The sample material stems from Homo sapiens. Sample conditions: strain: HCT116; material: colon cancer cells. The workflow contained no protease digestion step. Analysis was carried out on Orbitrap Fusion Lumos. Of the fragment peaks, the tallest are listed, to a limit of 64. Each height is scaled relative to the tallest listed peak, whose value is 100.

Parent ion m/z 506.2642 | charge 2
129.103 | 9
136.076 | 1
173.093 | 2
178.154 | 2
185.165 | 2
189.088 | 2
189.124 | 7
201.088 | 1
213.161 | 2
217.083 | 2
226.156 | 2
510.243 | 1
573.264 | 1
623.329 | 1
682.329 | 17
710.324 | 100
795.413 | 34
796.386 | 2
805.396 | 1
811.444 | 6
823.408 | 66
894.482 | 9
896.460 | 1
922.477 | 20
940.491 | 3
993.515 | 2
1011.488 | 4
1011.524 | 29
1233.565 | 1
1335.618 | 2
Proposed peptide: AESREHIVA [high, 99%]
Molecular formula: C42H70N14O15
Precursor mass error: -0.7 ppm
Intensity explained: 92%
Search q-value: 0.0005
Organism: Homo sapiens
Ions assigned:
189.124 → y(2)
811.444 → y(7)
940.491 → y(8)
201.088 → b(2)
573.264 → b(5)
710.324 → b(6)
823.408 → b(7)
922.477 → b(8)
805.396 → b(7)-18
173.093 → a(2)
682.329 → a(6)
795.413 → a(7)
894.482 → a(8)
1011.524 → precursor
185.165 → IV-28 internal
189.088 → ES-28 internal
213.161 → IV internal
217.083 → ES internal
510.243 → SREH internal